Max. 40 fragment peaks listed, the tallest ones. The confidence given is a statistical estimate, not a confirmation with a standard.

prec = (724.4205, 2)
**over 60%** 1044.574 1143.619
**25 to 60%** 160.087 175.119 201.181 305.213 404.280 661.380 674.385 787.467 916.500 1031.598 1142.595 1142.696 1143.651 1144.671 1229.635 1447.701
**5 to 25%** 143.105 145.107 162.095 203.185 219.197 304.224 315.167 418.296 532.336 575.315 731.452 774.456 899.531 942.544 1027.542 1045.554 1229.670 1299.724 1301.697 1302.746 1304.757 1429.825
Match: (itraq8)-VQELVSALER (confidence 99%)
Modified residues: an iTRAQ 8-plex tag on the N-terminus
Calculated mass: 1446.8349 Da
Precursor mass error: -5.8 ppm
Matched intensity: 42%
Backbone bonds with an ion: 8 of 9
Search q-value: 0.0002
Protein's organism: Mus musculus
Residues the ladder does not order: S6-A7
Interpreted peaks: 175.119: y1, 305.213: whole tag, 404.280: b1, 532.336: b2, 575.315: y5, 661.380: b3, 674.385: y6, 774.456: b4, 787.467: y7, 916.500: y8, 942.544: b6-H2O, 1027.542: y9-NH3, 1031.598: b7, 1044.574: y9, 1144.671: b8

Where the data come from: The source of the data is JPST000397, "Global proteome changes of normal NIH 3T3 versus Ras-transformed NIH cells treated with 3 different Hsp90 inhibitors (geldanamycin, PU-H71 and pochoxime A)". Origin (species): Mus musculus. Recorded for this sample: material: cultured fibroblast cells; time: 24 h treatment; medium: DMEM with 10% fetal bovine serum; mixed in run: normal NIH-3T3 and Ras-transformed NIH-3T3 cells treated with vehicle (DMSO), geldanamycin, PU-H71 or pochoxime A. The peptides result from digestion with trypsin. MS used: TripleTOF 5600.